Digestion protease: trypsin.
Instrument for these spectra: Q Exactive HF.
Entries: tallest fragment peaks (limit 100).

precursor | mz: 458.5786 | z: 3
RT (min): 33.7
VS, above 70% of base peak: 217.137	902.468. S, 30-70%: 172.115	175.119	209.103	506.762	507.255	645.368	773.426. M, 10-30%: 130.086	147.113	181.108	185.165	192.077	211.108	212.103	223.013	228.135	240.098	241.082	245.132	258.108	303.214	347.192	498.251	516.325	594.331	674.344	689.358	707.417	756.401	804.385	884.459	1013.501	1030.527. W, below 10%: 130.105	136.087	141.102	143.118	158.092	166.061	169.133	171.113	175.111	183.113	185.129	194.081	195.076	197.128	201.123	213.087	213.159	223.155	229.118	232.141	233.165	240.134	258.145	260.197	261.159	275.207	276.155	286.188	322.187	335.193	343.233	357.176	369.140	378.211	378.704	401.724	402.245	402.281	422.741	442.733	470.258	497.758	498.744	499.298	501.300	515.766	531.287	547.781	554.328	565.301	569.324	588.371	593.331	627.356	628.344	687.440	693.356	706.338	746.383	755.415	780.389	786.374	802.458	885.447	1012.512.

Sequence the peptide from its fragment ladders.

The precursor at m/z 458.5786, charge 3+, has a neutral mass of 1372.714 Da.

From a start of water plus a proton (19.018), the y ions read from the C-terminal end:
y1 175.119: +156.101 = R
y2 303.214: +128.095 = K
y3 402.281: +99.067 = V
y4 516.325: +114.044 = N
y5 645.368: +129.043 = E
y6 773.426: +128.058 = Q
y7 902.468: +129.042 = E
y8 1030.527: +128.059 = Q
MH+ - last y ion: 343.19 = a gap of unknown composition

Combined: (343.19 Da)QEQENVKR. These steps give only the mass of each gap.

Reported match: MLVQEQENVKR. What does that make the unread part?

343.19 Da is MLV, whose residues add up to 343.193.
The whole peptide comes to 1372.713 Da, against 1372.714 measured.

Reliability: 99%
Peaks accounted for: 158.09 y1-NH3; 175.12 y1; 185.17 int LV-CO; 213.16 int LV; 217.14 a2; 228.14 int VQ; 240.10 int QE-H2O; 245.13 b2; 258.11 int QE; 286.19 y2-NH3; 303.21 y2; 357.18 int VQE; 378.21 y6-H2O²⁺; 378.70 y6-NH3²⁺; 402.28 y3; 442.73 y7-H2O²⁺; 470.26 int LVQE; 499.30 y4-NH3; 506.76 y8-H2O²⁺; 507.26 y8-NH3²⁺; 515.77 y8²⁺; 516.33 y4; 565.30 y9²⁺; 627.36 y5-H2O; 628.34 y5-NH3; 645.37 y5; 755.42 y6-H2O; 756.40 y6-NH3; 773.43 y6; 884.46 y7-H2O; 885.45 y7-NH3; 902.47 y7; 1012.51 y8-H2O; 1013.50 y8-NH3; 1030.53 y8